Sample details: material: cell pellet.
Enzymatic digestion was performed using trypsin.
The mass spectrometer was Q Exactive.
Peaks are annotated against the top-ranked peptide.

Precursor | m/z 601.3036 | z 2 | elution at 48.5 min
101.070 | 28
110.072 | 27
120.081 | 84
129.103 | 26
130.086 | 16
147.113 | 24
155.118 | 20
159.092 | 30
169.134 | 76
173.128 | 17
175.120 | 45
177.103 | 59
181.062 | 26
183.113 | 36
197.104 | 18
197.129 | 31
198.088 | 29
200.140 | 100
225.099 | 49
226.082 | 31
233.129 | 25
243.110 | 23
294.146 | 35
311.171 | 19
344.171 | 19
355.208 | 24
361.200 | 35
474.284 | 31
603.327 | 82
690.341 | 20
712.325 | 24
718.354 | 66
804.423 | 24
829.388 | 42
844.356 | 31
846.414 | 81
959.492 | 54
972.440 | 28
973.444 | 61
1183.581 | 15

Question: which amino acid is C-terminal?
The residue is arginine (R).

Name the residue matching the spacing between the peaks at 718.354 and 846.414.
The observed gap, 128.060, agrees with the residue mass of glutamine (Q), 128.059.

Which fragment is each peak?
101.070 a1, 159.092 imm W, 175.120 y1, 225.099 b2-H2O, 226.082 b2-NH3, 243.110 b2, 344.171 y2-NH3, 361.200 y2, 474.284 y3, 603.327 y4, 718.354 y5, 829.388 y6-NH3, 846.414 y6, 959.492 y7

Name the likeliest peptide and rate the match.
QNIQDELWR 99%